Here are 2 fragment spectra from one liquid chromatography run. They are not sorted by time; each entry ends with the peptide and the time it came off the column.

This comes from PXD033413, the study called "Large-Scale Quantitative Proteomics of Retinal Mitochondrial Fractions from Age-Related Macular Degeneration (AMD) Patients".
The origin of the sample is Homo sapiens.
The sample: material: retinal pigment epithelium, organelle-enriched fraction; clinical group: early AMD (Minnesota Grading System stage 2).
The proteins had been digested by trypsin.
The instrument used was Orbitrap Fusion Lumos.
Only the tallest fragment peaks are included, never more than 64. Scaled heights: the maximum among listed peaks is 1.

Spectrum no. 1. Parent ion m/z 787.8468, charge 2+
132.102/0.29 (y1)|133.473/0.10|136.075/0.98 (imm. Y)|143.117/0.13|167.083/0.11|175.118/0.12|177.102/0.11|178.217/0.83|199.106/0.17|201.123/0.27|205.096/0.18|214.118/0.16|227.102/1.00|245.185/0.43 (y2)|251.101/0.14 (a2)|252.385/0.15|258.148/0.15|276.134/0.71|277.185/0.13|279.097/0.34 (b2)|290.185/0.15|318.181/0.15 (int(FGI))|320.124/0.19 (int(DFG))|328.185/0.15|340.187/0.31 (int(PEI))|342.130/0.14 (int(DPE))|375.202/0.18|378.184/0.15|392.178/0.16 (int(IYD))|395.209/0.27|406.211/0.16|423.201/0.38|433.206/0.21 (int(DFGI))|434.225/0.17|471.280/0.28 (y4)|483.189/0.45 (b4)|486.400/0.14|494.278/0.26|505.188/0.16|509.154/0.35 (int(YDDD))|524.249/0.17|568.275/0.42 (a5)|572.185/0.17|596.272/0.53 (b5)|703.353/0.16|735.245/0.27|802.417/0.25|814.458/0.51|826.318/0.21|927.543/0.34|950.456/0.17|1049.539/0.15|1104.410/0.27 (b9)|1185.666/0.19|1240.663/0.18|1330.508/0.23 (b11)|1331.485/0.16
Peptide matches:
  YDFGIYDDDPEII (firm, 99%)
Elution time: 140.3 minutes

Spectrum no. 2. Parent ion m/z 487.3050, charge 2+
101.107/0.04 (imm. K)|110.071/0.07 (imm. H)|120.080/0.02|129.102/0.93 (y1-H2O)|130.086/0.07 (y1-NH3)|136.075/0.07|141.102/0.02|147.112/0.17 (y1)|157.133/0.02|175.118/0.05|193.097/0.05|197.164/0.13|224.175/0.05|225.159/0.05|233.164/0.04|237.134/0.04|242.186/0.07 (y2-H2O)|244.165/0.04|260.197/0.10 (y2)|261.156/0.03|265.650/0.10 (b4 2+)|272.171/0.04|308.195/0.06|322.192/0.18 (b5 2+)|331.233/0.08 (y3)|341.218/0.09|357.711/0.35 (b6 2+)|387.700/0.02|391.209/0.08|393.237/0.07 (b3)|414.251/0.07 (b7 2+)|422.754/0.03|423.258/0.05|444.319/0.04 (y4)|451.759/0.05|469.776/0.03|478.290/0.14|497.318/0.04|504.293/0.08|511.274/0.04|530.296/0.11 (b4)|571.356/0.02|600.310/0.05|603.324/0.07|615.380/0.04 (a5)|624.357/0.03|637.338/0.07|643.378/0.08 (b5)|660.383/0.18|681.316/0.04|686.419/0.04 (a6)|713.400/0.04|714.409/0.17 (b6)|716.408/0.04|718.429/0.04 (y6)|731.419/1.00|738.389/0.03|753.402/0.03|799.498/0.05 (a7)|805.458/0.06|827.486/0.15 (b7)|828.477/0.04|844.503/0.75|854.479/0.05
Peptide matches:
  RVHHLALK (firm, 99%)
Elution time: 23.5 minutes